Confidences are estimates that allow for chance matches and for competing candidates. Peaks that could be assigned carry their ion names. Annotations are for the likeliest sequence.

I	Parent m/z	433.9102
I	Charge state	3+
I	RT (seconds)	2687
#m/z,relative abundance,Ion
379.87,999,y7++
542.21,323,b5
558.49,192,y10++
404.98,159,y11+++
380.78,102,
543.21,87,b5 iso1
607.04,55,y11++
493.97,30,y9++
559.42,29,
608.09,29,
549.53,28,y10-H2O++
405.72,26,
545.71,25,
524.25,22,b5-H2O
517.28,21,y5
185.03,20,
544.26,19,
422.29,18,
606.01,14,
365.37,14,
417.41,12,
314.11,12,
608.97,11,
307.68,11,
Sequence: SPELDIKGELAK [very likely, 90%]
Modified residues: none; Calculated mass: 1298.7082 Da; Error: +0.5 ppm; Bond coverage: 5 of 11; Observed mass: 1298.709 Da

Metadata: Species listed for the study: Streptococcus agalactiae FSL S3-026 and Streptococcus dysgalactiae subsp. equisimilis SK1249. Protease for the digest: trypsin. Fragment masses are of low resolution, good to about 0.5 m/z.